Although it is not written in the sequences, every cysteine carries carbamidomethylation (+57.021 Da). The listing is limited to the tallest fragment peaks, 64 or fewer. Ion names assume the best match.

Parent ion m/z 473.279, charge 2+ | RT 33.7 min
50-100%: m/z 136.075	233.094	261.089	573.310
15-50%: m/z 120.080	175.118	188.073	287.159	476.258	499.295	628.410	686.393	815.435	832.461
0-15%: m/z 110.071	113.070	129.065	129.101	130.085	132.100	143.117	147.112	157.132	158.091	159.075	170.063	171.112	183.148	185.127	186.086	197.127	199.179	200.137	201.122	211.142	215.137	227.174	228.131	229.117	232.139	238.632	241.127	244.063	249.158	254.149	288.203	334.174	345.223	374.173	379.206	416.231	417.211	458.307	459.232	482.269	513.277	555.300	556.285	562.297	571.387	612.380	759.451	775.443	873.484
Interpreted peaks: y1+ +R = 175.118; y2+ +I = 288.203; y4+ +PN = 499.295; y5+ +L = 612.380; y6+ +Y = 775.443; y7+ +G = 832.461; b2+ +LG = 171.112; b3+ +Y = 334.174; y1-NH3+ = 158.091; y4-NH3+ = 482.269; y7-NH3+ = 815.435; a2+ = 143.117; Y immonium = 136.075
Best match: LGYLPNIR
Estimated probability: 99%
Competing matches: none close
Chemical formula: C44H72N12O11
Monoisotopic mass: 944.5444 Da
Explained intensity: 24%
Bond coverage: 6 of 7
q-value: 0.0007
Measured neutral mass: 944.543 Da
Order not shown by the fragments: P5-N6
Further peaks fit a co-eluting peptide: MELPPGFR [z=2] - b2+ = 261.089; b3+ = 374.173; y3+ = 379.206; y4+ = 476.258; y5+ = 573.310; y6+ = 686.393

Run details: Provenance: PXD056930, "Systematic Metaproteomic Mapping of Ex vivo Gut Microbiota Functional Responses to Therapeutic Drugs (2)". Sample details: organism: human gut metagenome; material: feces (ex vivo cultured gut microbiota). Peptides were produced with trypsin as the protease. The spectra come from Orbitrap Exploris 480, and fragmentation was by HCD.